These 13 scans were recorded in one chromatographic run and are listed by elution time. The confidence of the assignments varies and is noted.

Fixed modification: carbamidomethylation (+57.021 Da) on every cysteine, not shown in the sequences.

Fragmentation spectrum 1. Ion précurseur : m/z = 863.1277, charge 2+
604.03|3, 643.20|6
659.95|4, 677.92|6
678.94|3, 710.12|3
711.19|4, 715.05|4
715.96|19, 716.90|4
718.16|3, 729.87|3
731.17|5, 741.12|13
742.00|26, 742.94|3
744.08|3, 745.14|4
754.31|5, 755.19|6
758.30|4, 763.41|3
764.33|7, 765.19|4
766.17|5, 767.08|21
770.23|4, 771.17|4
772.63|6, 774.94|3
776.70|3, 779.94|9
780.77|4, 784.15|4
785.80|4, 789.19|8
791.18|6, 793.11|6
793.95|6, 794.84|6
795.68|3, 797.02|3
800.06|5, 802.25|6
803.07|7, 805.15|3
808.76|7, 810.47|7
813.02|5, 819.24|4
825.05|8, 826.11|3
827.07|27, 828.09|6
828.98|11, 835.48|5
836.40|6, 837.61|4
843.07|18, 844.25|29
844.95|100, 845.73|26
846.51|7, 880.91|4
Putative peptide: unassigned

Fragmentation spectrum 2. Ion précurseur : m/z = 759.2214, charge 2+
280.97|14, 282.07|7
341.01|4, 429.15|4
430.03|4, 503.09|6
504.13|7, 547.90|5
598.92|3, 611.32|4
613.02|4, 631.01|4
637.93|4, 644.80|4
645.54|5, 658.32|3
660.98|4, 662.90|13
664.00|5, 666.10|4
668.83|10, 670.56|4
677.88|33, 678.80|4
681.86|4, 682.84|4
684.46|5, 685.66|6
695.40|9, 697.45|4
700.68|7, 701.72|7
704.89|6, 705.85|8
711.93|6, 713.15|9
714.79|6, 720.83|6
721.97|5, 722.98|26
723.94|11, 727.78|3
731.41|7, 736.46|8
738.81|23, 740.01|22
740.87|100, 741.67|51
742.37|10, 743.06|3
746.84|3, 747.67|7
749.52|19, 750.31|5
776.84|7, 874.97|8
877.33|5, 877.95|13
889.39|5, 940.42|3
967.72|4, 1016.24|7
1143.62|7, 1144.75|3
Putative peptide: unidentified

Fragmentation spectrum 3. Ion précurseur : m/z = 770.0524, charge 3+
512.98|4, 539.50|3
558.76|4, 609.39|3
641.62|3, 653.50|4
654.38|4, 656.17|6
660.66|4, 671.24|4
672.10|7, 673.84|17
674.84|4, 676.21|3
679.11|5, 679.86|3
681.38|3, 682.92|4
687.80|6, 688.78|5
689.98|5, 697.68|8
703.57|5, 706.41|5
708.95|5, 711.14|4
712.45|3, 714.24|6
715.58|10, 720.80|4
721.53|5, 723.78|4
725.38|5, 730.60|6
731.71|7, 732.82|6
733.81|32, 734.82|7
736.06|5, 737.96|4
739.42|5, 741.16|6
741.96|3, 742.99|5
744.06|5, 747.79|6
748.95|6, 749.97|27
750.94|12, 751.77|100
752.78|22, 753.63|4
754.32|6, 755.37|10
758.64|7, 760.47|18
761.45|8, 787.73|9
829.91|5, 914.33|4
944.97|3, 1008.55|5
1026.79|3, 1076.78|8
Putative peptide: none found

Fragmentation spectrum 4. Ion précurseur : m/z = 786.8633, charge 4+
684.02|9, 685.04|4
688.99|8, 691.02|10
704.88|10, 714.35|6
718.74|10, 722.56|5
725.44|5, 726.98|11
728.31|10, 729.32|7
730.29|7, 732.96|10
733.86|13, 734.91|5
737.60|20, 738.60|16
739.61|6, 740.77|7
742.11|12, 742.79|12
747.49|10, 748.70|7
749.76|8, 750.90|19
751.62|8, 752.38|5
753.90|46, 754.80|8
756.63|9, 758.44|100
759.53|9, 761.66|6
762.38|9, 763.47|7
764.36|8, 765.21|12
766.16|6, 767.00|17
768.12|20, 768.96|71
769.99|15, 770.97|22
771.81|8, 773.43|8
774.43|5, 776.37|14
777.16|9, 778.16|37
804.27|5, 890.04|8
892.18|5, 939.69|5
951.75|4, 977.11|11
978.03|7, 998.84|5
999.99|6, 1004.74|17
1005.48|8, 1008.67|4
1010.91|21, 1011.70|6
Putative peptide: no reliable match

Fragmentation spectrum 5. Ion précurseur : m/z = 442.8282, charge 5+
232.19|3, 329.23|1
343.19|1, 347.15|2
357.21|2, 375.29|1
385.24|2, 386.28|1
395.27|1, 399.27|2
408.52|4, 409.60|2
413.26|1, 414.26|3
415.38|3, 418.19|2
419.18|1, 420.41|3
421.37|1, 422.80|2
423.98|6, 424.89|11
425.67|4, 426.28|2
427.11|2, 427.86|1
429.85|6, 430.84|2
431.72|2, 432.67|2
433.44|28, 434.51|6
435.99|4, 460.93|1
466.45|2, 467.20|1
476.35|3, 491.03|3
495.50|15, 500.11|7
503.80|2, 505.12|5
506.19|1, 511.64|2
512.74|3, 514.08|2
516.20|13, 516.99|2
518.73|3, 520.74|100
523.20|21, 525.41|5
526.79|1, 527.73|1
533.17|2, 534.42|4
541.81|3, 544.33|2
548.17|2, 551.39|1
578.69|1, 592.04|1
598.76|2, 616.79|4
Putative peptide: MTRPQVTAGSHNKPSLSADGR, probability 55%; else none of these, probability 45%
Peak assignments: y2 (232.19), y3 (347.15), y5 (505.12), y5 iso1 (506.19), y10 2+ (523.20)

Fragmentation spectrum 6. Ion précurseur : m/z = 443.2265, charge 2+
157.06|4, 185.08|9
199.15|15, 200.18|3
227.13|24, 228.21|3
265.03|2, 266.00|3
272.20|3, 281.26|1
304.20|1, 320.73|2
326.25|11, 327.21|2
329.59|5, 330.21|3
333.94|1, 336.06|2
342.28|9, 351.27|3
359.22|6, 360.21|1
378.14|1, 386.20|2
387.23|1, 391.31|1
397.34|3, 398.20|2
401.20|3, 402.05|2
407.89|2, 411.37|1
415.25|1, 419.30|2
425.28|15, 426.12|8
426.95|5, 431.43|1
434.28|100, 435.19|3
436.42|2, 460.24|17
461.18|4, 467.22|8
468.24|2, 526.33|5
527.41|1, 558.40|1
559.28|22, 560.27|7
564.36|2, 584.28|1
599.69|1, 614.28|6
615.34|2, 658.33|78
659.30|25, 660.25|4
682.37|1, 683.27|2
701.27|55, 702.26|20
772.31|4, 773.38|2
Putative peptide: unidentified

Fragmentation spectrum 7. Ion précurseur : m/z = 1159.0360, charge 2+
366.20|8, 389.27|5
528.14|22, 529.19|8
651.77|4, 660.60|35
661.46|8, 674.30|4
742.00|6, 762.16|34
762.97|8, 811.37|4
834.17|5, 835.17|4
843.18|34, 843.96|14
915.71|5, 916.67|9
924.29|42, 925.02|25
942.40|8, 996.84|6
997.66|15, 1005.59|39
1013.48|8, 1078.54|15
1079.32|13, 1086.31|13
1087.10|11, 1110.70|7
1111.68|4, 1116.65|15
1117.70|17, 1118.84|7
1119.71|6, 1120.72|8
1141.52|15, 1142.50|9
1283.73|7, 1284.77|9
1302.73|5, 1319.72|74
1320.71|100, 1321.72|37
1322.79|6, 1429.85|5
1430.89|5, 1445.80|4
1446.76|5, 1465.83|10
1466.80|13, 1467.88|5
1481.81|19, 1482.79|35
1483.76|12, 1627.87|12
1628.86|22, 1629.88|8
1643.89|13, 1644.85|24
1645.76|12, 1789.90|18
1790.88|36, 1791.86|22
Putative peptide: no reliable match

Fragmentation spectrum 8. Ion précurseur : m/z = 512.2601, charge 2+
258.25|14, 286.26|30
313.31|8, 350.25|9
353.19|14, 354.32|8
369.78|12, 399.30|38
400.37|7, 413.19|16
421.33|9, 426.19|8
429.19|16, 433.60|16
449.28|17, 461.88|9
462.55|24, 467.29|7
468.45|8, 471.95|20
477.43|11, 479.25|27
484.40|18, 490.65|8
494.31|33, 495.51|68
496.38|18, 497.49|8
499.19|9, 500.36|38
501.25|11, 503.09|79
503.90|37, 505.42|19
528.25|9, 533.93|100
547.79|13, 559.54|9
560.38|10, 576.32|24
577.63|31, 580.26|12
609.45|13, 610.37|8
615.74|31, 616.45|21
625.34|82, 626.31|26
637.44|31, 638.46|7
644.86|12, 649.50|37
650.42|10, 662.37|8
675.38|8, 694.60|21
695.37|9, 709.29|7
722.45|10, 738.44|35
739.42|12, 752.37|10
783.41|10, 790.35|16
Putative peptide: unidentified

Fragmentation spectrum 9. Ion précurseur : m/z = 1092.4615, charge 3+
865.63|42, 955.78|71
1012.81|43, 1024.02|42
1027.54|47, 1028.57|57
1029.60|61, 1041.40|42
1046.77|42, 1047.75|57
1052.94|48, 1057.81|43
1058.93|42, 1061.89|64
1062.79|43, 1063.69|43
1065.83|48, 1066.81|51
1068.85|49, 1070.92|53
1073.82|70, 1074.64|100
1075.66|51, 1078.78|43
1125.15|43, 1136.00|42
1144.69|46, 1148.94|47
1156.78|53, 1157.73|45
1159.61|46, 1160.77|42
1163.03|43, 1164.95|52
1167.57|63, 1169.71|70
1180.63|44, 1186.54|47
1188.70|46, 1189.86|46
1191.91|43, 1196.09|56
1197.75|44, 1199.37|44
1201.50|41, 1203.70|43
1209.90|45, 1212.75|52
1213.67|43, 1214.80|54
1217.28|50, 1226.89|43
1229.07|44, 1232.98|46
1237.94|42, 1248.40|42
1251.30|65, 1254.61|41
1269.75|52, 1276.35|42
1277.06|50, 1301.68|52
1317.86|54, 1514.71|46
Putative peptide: no peptide assigned

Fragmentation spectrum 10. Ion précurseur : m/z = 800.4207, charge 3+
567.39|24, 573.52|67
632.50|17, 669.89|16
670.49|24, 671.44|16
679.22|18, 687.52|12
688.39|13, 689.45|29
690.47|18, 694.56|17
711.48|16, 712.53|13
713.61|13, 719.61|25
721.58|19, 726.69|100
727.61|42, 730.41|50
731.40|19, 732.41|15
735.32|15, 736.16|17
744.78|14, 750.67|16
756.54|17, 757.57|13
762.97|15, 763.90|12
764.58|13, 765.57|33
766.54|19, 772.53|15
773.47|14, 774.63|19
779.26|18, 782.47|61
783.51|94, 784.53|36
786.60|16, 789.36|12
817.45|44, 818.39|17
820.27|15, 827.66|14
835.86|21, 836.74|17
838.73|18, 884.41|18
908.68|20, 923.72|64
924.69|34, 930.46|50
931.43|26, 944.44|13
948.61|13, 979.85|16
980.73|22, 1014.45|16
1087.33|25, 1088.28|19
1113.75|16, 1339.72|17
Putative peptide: ILFLGAGEAAAGIATLISYCMTR, probability 85%; else none of these, probability 15%
Mods: only the fixed ones
Taxon: Chlamydomonas reinhardtii
Peak assignments: y4 (567.39), b15 2+ (679.22), b16-H2O 2+ (726.69), y5 (730.41), y5 iso1 (731.40), y14 2+ (764.58), y6 (817.45), y6 iso1 (818.39), b18 2+ (835.86), y7 (930.46), y7 iso1 (931.43), y21 2+ (1087.33)

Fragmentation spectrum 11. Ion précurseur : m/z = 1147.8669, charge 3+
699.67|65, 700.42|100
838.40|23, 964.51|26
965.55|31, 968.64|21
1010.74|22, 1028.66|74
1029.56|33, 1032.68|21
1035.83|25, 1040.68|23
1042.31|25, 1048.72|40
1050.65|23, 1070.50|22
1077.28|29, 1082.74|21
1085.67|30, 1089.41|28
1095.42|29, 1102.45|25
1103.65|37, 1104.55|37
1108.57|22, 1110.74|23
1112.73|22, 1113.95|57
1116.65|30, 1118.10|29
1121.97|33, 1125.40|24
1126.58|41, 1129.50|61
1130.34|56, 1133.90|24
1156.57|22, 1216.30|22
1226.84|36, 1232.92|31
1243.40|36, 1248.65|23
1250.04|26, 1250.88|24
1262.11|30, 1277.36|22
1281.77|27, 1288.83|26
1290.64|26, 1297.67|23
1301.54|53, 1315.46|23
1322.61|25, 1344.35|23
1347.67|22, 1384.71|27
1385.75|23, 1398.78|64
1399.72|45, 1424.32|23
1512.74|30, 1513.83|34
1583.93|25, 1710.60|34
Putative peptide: unassigned

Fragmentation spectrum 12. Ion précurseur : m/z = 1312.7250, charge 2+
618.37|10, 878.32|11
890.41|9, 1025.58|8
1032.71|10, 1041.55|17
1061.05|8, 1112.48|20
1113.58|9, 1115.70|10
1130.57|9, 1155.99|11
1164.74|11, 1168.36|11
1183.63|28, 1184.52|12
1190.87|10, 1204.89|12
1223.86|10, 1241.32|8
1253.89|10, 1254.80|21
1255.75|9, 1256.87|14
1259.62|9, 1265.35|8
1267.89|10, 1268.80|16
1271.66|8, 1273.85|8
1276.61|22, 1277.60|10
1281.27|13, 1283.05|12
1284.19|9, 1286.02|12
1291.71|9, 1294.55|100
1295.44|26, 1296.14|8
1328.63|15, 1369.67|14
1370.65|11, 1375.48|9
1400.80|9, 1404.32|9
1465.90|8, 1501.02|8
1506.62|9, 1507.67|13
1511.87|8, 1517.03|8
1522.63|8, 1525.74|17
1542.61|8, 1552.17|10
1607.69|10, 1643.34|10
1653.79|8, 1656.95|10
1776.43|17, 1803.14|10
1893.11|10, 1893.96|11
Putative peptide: no peptide assigned

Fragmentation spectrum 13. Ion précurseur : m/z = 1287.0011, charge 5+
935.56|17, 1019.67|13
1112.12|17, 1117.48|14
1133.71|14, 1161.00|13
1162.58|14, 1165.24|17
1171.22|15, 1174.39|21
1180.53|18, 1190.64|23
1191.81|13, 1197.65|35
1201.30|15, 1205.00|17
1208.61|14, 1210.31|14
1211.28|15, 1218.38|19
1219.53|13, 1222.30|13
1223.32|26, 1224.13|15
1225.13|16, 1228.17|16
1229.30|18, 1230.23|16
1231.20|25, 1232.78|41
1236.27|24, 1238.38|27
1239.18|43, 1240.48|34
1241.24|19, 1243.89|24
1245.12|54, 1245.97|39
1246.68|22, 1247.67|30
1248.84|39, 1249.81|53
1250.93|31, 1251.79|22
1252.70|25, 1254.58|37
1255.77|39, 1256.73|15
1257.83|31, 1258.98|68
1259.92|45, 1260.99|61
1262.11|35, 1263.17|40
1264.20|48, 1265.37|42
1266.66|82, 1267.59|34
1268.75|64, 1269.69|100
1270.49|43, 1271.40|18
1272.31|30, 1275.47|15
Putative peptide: no peptide assigned

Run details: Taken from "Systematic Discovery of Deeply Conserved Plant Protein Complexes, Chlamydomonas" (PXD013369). Sample: Chlamydomonas reinhardtii. Sample conditions: run type: fraction series; material: whole cells; fraction: 50. Proteins were proteolysed with trypsin. Fragmentation mode: CID. Fragments were measured at unit resolution, so match them within 0.5 m/z.